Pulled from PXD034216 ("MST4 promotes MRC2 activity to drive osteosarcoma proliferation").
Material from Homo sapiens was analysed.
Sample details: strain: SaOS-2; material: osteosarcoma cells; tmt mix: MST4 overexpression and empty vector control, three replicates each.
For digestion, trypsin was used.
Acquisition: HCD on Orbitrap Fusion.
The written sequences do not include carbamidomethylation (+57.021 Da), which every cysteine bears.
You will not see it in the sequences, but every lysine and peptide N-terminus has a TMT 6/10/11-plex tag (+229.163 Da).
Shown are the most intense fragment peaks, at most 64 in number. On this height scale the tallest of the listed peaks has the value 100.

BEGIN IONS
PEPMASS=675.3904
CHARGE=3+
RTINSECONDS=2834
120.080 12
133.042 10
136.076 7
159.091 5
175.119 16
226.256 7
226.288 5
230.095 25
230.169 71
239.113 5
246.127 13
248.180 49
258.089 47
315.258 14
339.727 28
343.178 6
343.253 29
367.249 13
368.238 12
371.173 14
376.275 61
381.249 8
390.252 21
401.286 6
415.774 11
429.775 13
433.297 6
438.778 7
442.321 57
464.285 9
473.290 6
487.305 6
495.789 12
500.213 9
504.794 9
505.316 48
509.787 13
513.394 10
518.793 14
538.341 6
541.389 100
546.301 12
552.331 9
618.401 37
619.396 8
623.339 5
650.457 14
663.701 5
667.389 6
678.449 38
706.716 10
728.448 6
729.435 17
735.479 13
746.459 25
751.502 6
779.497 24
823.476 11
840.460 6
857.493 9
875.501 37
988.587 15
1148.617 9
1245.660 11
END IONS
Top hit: IVVHTPCIEQLEK
Reliability: very high
Chemical formula: C85[13C]8H156N20[15N]2O25S
Theoretical neutral mass: 2023.1542 Da
From protein: Diacylglycerol kinase zeta (DGKZ, Q13574)
Residues whose order the peaks leave open: none
Fragment annotation: {"133.042": "immonium C(cam)", "230.095": "int PC-CO", "230.169": "tag ion", "239.113": "int HT", "258.089": "int PC", "315.258": "a1", "339.727": "b4 2+", "343.253": "b1", "371.173": "int PCI", "376.275": "y1", "381.249": "b5-H2O 2+", "390.252": "b5 2+", "429.775": "b6-H2O 2+", "438.778": "b6 2+", "442.321": "b2", "487.305": "y2-H2O", "500.213": "int PCIE", "505.316": "y2", "509.787": "b7-H2O 2+", "513.394": "a3", "518.793": "b7 2+", "541.389": "b3", "618.401": "y3", "623.339": "y8 2+", "650.457": "a4", "678.449": "b4", "728.448": "y4-H2O", "729.435": "y4-NH3", "746.459": "y4", "751.502": "a5", "779.497": "b5", "857.493": "y5-H2O", "875.501": "y5", "988.587": "y6", "1148.617": "y7", "1245.660": "y8"}